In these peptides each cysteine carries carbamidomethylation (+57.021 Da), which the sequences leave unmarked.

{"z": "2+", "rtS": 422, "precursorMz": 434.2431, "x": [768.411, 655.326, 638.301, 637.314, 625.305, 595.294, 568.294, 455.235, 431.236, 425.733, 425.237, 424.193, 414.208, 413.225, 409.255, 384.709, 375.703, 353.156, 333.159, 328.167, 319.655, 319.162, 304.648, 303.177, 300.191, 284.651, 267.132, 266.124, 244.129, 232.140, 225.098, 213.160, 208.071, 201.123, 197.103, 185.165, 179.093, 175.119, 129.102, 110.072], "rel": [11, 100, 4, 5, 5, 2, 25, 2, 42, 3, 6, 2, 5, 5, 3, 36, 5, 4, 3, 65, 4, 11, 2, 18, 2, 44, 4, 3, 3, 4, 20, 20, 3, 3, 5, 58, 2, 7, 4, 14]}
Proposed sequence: VLSHQAGR (confident, 99%)
Modifications: none | Elemental formula: C36H62N14O11 | Monoisotopic mass: 866.4722 Da | Precursor error: -0.7 ppm | Matched intensity: 94% | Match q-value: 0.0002 | Protein's organism: Phaffia rhodozyma | Precursor neutral mass: 866.472 Da
Annotation: 175.119 -> y1; 232.140 -> y2; 303.177 -> y3; 431.236 -> y4; 568.294 -> y5; 284.651 -> y5++; 655.326 -> y6; 328.167 -> y6++; 768.411 -> y7; 384.709 -> y7++; 213.160 -> b2; 300.191 -> b3; 413.225 -> y4-H2O; 414.208 -> y4-NH3; 637.314 -> y6-H2O; 638.301 -> y6-NH3; 319.162 -> y6-H2O++; 319.655 -> y6-NH3++; 375.703 -> y7-H2O++; 185.165 -> a2; 425.237 -> p-H2O++; 425.733 -> p-NH3++; 197.103 -> int. SH-CO; 201.123 -> int. LS; 225.098 -> int. SH; 266.124 -> int. HQ; 353.156 -> int. SHQ; 424.193 -> int. SHQA; 110.072 -> immonium H

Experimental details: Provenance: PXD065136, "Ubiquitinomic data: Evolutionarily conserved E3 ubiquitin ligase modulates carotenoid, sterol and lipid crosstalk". Source organism: Phaffia rhodozyma. Conditions of this sample: strain: CBS 6938; genotype: wild type; material: cells; time: 12 h culture; extract: K-ε-GG ubiquitin remnant peptide enrichment. Protease: trypsin. Run on Q Exactive HF-X, fragmented with HCD.